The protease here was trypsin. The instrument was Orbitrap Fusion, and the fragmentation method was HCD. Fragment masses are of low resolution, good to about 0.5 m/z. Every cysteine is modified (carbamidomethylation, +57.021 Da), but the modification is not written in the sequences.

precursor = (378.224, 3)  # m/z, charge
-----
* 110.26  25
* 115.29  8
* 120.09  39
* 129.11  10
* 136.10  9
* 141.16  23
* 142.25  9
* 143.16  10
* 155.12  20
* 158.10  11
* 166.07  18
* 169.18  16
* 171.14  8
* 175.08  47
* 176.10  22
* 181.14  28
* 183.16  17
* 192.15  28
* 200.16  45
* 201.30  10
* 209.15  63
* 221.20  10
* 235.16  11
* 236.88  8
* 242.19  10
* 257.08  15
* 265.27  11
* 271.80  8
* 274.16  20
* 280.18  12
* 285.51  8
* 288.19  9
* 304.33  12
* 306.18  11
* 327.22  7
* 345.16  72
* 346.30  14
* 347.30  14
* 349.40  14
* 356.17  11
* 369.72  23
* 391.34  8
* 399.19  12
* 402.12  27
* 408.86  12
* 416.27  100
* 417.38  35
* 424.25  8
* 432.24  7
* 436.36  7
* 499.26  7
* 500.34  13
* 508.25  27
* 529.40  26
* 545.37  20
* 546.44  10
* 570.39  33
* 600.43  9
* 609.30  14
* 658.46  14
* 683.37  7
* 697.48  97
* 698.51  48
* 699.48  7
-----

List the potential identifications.
#1 NLAHPALAAVR (confident, 99%)

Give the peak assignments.
  175.08 y1
  274.16 y2
  345.16 y3
  416.27 y4
  529.40 y5
  265.27 y5(2+)
  600.43 y6
  697.48 y7
  349.40 y7(2+)
  436.36 b4
  158.10 y1-NH3
  327.22 y3-H2O
  399.19 y4-NH3
  200.16 a2
  417.38 y4+i
  698.51 y7+i

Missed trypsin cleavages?
No site was missed.

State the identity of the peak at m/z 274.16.
m/z 274.16 corresponds to y2, i.e. the last 2 residues (VR), charge 1+.